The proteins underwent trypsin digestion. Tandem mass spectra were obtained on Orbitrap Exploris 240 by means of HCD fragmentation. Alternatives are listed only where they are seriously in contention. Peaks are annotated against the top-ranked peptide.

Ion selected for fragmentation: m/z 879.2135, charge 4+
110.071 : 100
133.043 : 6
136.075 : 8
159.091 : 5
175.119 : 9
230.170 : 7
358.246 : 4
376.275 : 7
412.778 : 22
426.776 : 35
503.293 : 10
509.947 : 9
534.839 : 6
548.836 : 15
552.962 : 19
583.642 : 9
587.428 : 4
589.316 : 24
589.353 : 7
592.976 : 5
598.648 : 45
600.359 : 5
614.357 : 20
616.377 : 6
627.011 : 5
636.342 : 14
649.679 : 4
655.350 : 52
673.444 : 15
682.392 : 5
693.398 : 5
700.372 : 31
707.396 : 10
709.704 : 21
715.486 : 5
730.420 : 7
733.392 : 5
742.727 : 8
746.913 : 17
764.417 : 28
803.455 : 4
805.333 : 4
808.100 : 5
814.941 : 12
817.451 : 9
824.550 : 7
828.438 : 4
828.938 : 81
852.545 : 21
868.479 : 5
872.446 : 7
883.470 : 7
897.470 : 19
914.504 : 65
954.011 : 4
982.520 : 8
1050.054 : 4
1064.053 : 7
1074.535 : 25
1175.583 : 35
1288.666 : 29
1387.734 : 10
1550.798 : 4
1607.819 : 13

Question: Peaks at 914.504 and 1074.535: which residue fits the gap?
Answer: Gap: 160.031 | Match: cysteine (C) with carbamidomethylation | Residue mass: 160.031

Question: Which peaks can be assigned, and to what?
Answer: 110.071 (immonium H); 133.043 (immonium C(cam)); 136.075 (immonium Y); 159.091 (immonium W); 175.119 (y1); 230.170 (intact tag); 358.246 (b3²⁺); 426.776 (b4²⁺); 503.293 (y5); 509.947 (b9³⁺); 548.836 (b6²⁺); 552.962 (b10³⁺); 587.428 (b1); 598.648 (b11³⁺); 614.357 (b7²⁺); 616.377 (y6); 636.342 (b12³⁺); 655.350 (b13³⁺); 707.396 (b8²⁺); 709.704 (b14³⁺); 715.486 (b3); 730.420 (y7); 742.727 (b15³⁺); 764.417 (b9²⁺); 805.333 (int(PFMWNE)); 817.451 (y8); 824.550 (a4); 828.938 (b10²⁺); 852.545 (b4); 897.470 (b11²⁺); 914.504 (y9); 954.011 (b12²⁺); 982.520 (b13²⁺); 1064.053 (b14²⁺); 1074.535 (y10); 1175.583 (y11); 1288.666 (y12); 1387.734 (y13); 1550.798 (y14); 1607.819 (y15)

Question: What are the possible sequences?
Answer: (+229.16)-K(+229.16)AGHPFMWNEHLGYVLTC(+57.02)PSNLGTGLR (99%)

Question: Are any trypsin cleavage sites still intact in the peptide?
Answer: 1, namely after K1.

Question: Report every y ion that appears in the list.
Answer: y1, y5, y6, y7, y8, y9, y10, y11, y12, y13, y14 and y15.

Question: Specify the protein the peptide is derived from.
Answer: Creatine kinase M-type (Ckm, P07310), residues 266 to 292.